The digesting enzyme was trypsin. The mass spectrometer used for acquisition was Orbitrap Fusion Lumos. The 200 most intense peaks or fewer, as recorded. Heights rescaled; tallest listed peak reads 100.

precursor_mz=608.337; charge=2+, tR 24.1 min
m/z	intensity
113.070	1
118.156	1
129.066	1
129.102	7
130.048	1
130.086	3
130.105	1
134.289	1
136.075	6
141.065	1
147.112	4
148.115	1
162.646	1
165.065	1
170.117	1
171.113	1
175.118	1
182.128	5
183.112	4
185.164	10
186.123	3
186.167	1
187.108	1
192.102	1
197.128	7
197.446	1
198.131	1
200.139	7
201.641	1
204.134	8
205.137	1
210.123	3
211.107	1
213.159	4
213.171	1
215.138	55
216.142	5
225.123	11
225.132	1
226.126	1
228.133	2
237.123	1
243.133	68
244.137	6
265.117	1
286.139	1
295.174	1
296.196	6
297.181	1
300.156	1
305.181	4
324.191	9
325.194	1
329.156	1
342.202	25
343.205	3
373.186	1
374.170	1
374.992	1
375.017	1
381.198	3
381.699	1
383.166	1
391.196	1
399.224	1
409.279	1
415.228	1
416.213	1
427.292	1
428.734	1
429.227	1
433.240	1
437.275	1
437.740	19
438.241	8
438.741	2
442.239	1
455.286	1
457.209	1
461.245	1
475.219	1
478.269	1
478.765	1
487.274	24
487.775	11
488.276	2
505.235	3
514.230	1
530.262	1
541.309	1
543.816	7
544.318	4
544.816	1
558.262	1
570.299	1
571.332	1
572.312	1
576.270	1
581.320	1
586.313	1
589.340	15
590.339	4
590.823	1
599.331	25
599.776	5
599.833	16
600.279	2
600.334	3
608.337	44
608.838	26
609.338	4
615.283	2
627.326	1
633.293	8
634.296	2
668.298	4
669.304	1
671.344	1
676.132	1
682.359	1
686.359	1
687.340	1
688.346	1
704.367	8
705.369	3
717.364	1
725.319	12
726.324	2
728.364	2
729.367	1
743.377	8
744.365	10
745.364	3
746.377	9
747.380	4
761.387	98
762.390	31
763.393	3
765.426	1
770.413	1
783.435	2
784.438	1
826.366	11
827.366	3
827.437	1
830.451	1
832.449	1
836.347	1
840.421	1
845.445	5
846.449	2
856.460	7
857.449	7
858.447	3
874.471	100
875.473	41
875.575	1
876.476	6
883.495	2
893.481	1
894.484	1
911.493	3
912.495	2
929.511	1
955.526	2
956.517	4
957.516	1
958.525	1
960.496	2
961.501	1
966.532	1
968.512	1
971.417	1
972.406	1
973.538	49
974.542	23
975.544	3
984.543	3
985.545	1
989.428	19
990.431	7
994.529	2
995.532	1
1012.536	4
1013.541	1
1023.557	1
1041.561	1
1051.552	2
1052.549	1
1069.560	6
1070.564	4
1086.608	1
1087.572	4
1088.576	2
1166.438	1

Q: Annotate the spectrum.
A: y1 +K = 147.11; y2 +G = 204.13; y3 +T = 305.18; y4 +Q = 433.24; y5 +R = 589.34; y5++ = 295.17; y6 +D = 704.37; y7 +G = 761.39; y7++ = 381.20; y8 +I = 874.47; y8++ = 437.74; y9 +V = 973.54; y9++ = 487.27; y10++ +L = 543.82; b2 +EL = 243.13; b3 +V = 342.20; b4 +I = 455.29; b7 +GDR = 783.44; b8 +Q = 911.49; b9 +T = 1012.54; b10 +G = 1069.56; y1-H2O = 129.10; y1-NH3 = 130.09; y2-H2O = 186.12; y2-NH3 = 187.11; y4-H2O = 415.23; y4-NH3 = 416.21; y5-H2O = 571.33; y5-NH3 = 572.31; y6-H2O = 686.36; y6-NH3 = 687.34; y7-H2O = 743.38; y7-NH3 = 744.37; y8-H2O = 856.46; y8-NH3 = 857.45; y8-H2O++ = 428.73; y8-NH3++ = 429.23; y9-H2O = 955.53; y9-NH3 = 956.52; y9-H2O++ = 478.27; y9-NH3++ = 478.77; b2-H2O = 225.12; b3-H2O = 324.19; b4-H2O = 437.28; b7-H2O = 765.43; b8-H2O = 893.48; b9-H2O = 994.53; b10-H2O = 1051.55; a2 = 215.14; a4 = 427.29; a8 = 883.50; a9 = 984.54; a10 = 1041.56; prec-H2O++ = 599.33; prec++ = 608.34; int IG = 171.11; int LV-CO = 185.16; int LV = 213.16; int IGD = 286.14; int GDR = 329.16; int IGDR = 442.24; y1-H2O isotope = 130.11; y1 isotope = 148.12; int LV-CO isotope = 186.17; y2 isotope = 205.14; a2 isotope = 216.14; b2-H2O isotope = 226.13; b2 isotope = 244.14; b3-H2O isotope = 325.19; b3 isotope = 343.21; y7++ isotope = 381.70; y8++ isotope = 438.24; y8++ 2nd isotope = 438.74; y9++ isotope = 487.78; y9++ 2nd isotope = 488.28; y10++ isotope = 544.32; y10++ 2nd isotope = 544.82; y5 isotope = 590.34; prec-H2O++ isotope = 599.83; prec-H2O++ 2nd isotope = 600.33; prec++ isotope = 608.84; prec++ 2nd isotope = 609.34; y6-NH3 isotope = 688.35; y6 isotope = 705.37; y7-NH3 isotope = 745.36; y7 isotope = 762.39; y7 2nd isotope = 763.39; b7 isotope = 784.44; y8-NH3 isotope = 858.45; y8 isotope = 875.47; y8 2nd isotope = 876.48; b8-H2O isotope = 894.48; b8 isotope = 912.50; y9-NH3 isotope = 957.52; y9-NH3 2nd isotope = 958.53; y9 isotope = 974.54; y9 2nd isotope = 975.54; a9 isotope = 985.55; b9-H2O isotope = 995.53; b9 isotope = 1013.54; b10-H2O isotope = 1052.55; b10 isotope = 1070.56

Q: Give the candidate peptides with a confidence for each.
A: {"ELVIGDRQTGK": 0.99}
Probably mixed in: QVYTGYSNER (2+), giving y1 = 175.12; b2 = 228.13; b3 = 391.20; y4 = 505.24; y5 = 668.30; y6 = 725.32; y7 = 826.37; y8 = 989.43